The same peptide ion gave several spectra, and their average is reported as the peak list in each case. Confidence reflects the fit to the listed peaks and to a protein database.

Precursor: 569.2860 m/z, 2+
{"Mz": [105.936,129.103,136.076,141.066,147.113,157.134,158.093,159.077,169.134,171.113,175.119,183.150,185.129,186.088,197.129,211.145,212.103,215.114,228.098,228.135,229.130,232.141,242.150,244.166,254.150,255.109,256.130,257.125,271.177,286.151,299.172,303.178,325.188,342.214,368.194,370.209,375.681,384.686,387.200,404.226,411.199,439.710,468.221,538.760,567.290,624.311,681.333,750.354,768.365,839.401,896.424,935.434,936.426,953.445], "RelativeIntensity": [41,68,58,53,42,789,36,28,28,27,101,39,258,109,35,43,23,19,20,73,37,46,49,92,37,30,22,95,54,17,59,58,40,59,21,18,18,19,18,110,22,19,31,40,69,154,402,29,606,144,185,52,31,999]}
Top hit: ALGGASGGYTAGR
How sure: near certain, 99%
Lower-ranked matches: -
Modified residues: none
Matched intensity: 87%
Bonds covered: 11 of 12
Residues the ladder does not order: A1-L2
Fragment matches: 136.076 (imm(Y)), 141.066 (int. AS-H2O), 157.134 (a2+), 158.093 (y1-NH3+), 159.077 (int. AS), 171.113 (int. LG), 175.119 (y1+), 185.129 (b2+), 186.088 (int. GGA), 215.114 (y2-NH3+), 228.135 (int. LGG), 232.141 (y2+), 242.150 (b3+), 271.177 (a4+), 286.151 (y3-NH3+), 299.172 (b4+), 303.178 (y3+), 342.214 (a5+), 370.209 (b5+), 375.681 (y8-H2O++), 384.686 (y8++), 387.200 (y4-NH3+), 404.226 (y4+), 411.199 (y9-H2O++), 439.710 (y10-H2O++), 468.221 (y11-H2O++), 567.290 (y5+), 624.311 (y6+), 681.333 (y7+), 750.354 (y8-H2O+), 768.365 (y8+), 839.401 (y9+), 896.424 (y10+), 935.434 (y11-H2O+), 936.426 (y11-NH3+), 953.445 (y11+)

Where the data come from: The sample material stems from Escherichia coli. The fragmentation method was HCD.